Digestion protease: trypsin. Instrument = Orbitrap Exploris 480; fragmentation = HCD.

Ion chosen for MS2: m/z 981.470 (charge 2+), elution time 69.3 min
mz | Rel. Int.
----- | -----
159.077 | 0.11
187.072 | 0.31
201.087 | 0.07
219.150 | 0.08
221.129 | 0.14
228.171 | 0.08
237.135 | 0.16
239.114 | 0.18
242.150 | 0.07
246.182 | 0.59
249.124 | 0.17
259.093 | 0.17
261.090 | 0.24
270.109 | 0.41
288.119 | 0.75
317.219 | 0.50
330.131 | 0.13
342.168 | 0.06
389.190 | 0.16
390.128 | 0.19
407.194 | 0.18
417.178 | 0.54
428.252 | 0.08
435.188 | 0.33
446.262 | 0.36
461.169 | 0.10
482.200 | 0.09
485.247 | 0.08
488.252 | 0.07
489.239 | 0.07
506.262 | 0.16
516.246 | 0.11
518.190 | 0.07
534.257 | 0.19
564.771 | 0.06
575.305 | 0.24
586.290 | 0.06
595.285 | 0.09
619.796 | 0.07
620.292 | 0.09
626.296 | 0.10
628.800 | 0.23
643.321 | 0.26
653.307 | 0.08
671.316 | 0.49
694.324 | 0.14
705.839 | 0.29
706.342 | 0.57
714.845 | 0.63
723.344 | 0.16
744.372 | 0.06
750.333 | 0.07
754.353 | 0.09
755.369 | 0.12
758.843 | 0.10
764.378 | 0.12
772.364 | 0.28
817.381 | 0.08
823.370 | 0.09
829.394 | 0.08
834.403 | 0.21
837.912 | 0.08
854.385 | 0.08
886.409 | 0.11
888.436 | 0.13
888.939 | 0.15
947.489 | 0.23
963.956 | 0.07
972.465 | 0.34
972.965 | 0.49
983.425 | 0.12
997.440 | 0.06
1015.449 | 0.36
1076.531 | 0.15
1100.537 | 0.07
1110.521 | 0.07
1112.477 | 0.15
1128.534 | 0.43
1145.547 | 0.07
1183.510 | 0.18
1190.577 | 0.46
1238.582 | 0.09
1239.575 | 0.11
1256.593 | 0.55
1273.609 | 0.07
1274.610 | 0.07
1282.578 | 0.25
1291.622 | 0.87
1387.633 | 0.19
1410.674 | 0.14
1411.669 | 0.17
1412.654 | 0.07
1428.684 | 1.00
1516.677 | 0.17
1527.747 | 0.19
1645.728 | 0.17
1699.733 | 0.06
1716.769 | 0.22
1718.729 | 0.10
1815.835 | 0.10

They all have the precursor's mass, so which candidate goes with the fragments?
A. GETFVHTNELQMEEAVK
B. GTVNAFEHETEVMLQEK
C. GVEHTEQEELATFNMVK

A fits best.

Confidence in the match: almost certain, 99%
Explained peaks: 159.08 (a2), 187.07 (b2), 201.09 (int(EA)), 221.13 (int(TF-28)), 228.17 (y2-18), 237.14 (int(VH)), 239.11 (int(HT)), 242.15 (int(LQ)), 246.18 (y2), 249.12 (int(TF)), 259.09 (int(EE)), 261.09 (int(ME)), 270.11 (b3-18), 288.12 (b3), 317.22 (y3), 330.13 (int(EEA)), 407.19 (a4), 417.18 (b4-18), 428.25 (y4-18), 435.19 (b4), 446.26 (y4), 461.17 (int(MEEA)), 482.20 (int(HTNE)), 506.26 (a5), 516.25 (b5-18), 518.19 (int(QMEE)), 534.26 (b5), 564.77 (b10^2+), 575.31 (y5), 619.80 (b11-18^2+), 620.29 (b11-17^2+), 628.80 (b11^2+), 643.32 (a6), 653.31 (b6-18), 671.32 (b6), 694.32 (b12^2+), 705.84 (y12-18^2+), 706.34 (y6), 714.85 (y12^2+), 744.37 (a7), 750.33 (b13-17^2+), 754.35 (b7-18), 755.37 (y13-18^2+), 758.84 (b13^2+), 764.38 (y13^2+), 772.36 (b7), 817.38 (y7-17), 823.37 (b14^2+), 829.39 (y14-17^2+), 834.40 (y7), 837.91 (y14^2+), 886.41 (b8), 888.44 (y15^2+), 888.94 (y15^2+ 13C), 947.49 (y8), 972.47 (precursor-18^2+), 972.97 (precursor-17^2+), 997.44 (b9-18), 1015.45 (b9), 1076.53 (y9), 1100.54 (a10), 1110.52 (b10-18), 1128.53 (b10), 1190.58 (y10), 1238.58 (b11-18), 1239.58 (b11-17), 1256.59 (b11), 1273.61 (y11-18), 1274.61 (y11-18 13C), 1291.62 (y11), 1387.63 (b12), 1410.67 (y12-18), 1411.67 (y12-18 13C), 1428.68 (y12), 1516.68 (b13), 1527.75 (y13), 1645.73 (b14), 1699.73 (b15-17), 1716.77 (b15), 1815.84 (b16)